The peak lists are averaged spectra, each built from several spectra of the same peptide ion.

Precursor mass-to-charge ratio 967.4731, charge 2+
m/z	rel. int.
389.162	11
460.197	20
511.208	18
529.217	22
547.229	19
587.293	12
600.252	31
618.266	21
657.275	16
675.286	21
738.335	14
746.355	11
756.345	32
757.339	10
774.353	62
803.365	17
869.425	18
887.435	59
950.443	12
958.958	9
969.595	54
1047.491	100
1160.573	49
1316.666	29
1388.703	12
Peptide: ATTDASAGVLPFSEDDLPK, probability 0.99
Modifications: none; Formula: C84H132N20O32; Matched intensity: 86%; Bond coverage: 10 of 18; Stretches of unproven order: A1-D4, S13-E14, D15-K19
Labelled peaks:
  587.293 y5
  803.365 y7 +SE
  950.443 y8 +F
  1047.491 y9 +P
  1160.573 y10 +L
  1316.666 y12 +GV
  389.162 b4
  460.197 b5 +A
  547.229 b6 +S
  618.266 b7 +A
  675.286 b8 +G
  774.353 b9 +V
  887.435 b10 +L
  529.217 b6-H2O
  600.252 b7-H2O
  657.275 b8-H2O
  756.345 b9-H2O
  869.425 b10-H2O
  746.355 a9
  958.958 parent-NH3++
  757.339 b9-H2O iso1

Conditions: The biological material was derived from Zea mays. Precursors were fragmented using CID.